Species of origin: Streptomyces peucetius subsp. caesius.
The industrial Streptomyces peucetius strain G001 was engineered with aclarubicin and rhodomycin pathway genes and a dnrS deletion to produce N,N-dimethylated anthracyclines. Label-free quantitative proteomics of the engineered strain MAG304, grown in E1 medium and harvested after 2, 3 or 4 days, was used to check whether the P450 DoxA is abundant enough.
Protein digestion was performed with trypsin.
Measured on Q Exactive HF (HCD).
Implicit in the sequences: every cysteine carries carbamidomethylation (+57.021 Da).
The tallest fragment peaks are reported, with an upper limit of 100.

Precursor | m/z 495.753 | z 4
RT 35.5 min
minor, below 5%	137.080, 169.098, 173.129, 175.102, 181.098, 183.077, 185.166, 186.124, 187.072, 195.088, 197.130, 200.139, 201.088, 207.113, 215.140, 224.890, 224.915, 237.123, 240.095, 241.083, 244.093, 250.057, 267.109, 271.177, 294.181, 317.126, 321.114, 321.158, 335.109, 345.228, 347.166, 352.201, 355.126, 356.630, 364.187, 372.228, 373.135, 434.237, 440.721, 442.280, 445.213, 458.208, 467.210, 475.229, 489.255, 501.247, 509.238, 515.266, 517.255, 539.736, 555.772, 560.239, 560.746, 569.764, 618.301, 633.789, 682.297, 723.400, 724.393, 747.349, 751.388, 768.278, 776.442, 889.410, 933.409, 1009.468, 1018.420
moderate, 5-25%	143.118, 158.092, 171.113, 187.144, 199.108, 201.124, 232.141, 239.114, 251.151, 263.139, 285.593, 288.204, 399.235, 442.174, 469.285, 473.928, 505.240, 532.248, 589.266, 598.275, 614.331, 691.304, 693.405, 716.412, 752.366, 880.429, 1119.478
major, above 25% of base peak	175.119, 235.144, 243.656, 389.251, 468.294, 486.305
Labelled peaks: y1-17 = 158.092 | internal-PT-28 = 171.113 | y1 = 175.119 | internal-PT-18 = 181.098 | y3-18^2 = 186.124 | internal-EG = 187.072 | internal-TI-28 = 187.144 | internal-TI-18 = 197.130 | internal-PT = 199.108 | internal-TI = 215.140 | a2 = 235.144 | internal-TH = 239.114 | y4^2 = 243.656 | internal-GAD = 244.093 | internal-HL = 251.151 | b2 = 263.139 | internal-HE = 267.109 | y2-17 = 271.177 | y2 = 288.204 | internal-THL = 352.201 | b3 = 364.187 | y3-17 = 372.228 | internal-EGAD = 373.135 | y3 = 389.251 | b7^2 = 440.721 | y4-18 = 468.294 | y4 = 486.305 | internal-THLH = 489.255 | b4 = 501.247 | b8^2 = 505.240 | internal-LHEE = 509.238 | internal-HLHE = 517.255 | b9^2 = 569.764 | b10-18^2 = 589.266 | b10^2 = 598.275 | b5 = 614.331 | b11^2 = 633.789 | b12-18^2 = 682.297 | b12^2 = 691.304 | b6 = 751.388 | b7 = 880.429 | b8 = 1009.468
Matches:
1) VYTHLHEEEGADLPTIR, 0.99
Molecular formula: C87H134N24O29
Monoisotopic mass: 1978.9749 Da
Share of listed intensity explained: 65%
Backbone bonds with an ion: 15 of 16
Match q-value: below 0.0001
Residues the ladder does not order: V1-Y2